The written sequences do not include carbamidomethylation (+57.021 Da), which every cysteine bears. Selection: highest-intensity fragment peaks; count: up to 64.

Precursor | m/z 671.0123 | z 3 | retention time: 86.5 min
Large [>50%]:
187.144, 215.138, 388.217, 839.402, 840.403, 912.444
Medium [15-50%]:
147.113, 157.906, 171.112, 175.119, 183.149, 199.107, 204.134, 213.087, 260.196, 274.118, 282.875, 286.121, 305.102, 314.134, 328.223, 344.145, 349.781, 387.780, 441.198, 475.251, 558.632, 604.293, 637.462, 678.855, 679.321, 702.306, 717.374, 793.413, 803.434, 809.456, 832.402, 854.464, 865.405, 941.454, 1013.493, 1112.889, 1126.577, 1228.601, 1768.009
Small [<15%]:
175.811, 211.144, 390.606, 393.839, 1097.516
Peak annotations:
388.217,y4
1228.601,y12
832.402,y8
604.293,y6
147.113,y1
199.107,b2
475.251,y5
204.134,y2
678.855,y13^2
441.198,int PDID
717.374,y7
171.112,a2
344.145,int DID
314.134,b3
Top hit: TPDIDIKGPEIDIESPSGK
Probability correct: 50%
Next best: TPDLDIKGPEIDIESPSGK, probability 50%
Mass alone cannot separate the I and L versions.
Neutral mass: 2010.015 Da

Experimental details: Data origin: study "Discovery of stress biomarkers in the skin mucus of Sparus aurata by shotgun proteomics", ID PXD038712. This sample is of Sparus aurata origin. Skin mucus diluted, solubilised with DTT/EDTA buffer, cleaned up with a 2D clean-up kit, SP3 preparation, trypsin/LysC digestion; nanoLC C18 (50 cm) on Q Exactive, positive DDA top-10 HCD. Sample details: material: skin mucus; treatment: hypoxia. The sample was digested using trypsin. Analysis was carried out on Q Exactive.